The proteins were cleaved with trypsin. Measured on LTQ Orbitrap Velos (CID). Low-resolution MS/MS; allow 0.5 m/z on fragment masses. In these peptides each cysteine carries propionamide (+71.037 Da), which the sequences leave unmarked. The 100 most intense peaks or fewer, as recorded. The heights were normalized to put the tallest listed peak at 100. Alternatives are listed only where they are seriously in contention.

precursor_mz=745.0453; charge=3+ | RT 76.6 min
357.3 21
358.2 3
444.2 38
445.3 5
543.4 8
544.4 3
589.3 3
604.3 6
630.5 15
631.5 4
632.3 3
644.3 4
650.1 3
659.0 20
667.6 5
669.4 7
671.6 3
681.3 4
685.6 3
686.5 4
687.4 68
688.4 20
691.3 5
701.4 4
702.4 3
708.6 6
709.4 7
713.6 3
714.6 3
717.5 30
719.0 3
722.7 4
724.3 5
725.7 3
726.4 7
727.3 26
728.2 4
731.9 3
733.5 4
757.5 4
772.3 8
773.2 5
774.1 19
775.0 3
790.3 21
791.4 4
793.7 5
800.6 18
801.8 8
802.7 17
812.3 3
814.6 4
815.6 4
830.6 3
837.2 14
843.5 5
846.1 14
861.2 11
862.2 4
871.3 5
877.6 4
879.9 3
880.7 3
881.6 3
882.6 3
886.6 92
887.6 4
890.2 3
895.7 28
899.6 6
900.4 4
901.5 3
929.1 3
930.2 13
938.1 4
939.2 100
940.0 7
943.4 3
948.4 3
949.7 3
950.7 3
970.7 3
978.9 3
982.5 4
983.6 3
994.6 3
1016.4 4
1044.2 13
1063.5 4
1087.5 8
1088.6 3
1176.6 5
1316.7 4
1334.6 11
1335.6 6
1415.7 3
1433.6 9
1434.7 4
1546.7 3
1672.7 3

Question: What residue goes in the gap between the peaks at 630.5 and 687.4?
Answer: The gap comes to 56.9. The residue that fits is glycine (G), residue mass 57.0.

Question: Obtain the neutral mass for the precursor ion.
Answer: That works out to 2232.114 Da: (m/z − 1.00728) × 3.

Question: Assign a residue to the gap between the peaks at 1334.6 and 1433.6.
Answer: The difference is 99.0, which corresponds to valine (V), residue mass 99.1.

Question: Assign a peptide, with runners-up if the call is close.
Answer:
1) MDDLESVASDLSAVLGSVSPIK | secure, 99%

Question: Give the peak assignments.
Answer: 357.3 y3; 358.2 y3 isotope; 444.2 y4; 445.3 y4 isotope; 543.4 y5; 544.4 y5 isotope; 604.3 b5; 630.5 y6; 631.5 y6 isotope; 659.0 b13-H2O^2; 669.4 y7-H2O; 687.4 y7; 688.4 y7 isotope; 691.3 b6; 717.5 b14^2; 722.7 y15^2; 772.3 y16^2 or b7-H2O; 774.1 b15^2; 790.3 b7; 791.4 b7 isotope; 800.6 y8; 802.7 b16^2; 837.2 b17-H2O^2; 846.1 b17^2; 861.2 b8; 862.2 b8 isotope; 886.6 b18-H2O^2; 895.7 b18^2; 899.6 y9; 900.4 y9 isotope; 930.2 b19-H2O^2 or b9-H2O; 939.2 b19^2; 948.4 b9; 970.7 y10; 1044.2 b21^2; 1063.5 b10; 1176.6 b11; 1334.6 b13; 1335.6 b13 isotope; 1433.6 b14; 1434.7 b14 isotope; 1546.7 b15

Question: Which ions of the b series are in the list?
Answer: b5, b6, b7, b8, b9, b10, b11, b13, b14, b15, b16, b17, b18, b19 and b21.